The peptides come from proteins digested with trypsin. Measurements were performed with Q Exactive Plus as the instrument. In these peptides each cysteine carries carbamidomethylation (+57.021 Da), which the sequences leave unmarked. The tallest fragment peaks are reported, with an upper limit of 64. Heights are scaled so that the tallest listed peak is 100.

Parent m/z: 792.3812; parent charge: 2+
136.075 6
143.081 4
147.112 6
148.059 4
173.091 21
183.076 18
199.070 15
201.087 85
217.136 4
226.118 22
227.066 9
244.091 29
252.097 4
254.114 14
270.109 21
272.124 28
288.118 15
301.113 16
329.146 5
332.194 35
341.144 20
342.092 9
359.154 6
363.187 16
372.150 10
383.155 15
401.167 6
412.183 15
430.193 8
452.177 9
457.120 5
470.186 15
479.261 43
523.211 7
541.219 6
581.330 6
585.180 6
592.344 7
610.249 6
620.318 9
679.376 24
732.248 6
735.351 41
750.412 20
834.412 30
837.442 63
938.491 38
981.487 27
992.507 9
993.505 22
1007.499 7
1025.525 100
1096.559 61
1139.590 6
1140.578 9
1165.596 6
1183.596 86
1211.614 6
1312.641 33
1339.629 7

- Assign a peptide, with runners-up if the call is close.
  EAAESASTSASIFGGAK 0.99

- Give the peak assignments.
  147.112 is y1, 332.194 is y4, 479.261 is y5, 592.344 is y6, 679.376 is y7, 750.412 is y8, 837.442 is y9, 938.491 is y10, 1025.525 is y11, 1096.559 is y12, 1183.596 is y13, 1312.641 is y14, 201.087 is b2, 272.124 is b3, 401.167 is b4, 183.076 is b2-H2O, 254.114 is b3-H2O, 383.155 is b4-H2O, 470.186 is b5-H2O, 541.219 is b6-H2O, 173.091 is a2, 143.081 is internal-AA, 270.109 is internal-AES-H2O, 288.118 is internal-AES, 359.154 is internal-AAES

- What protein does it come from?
  RRM domain-containing protein (NEZAVI_LOCUS15347, A0A9P0HTZ9), residues 382 to 398.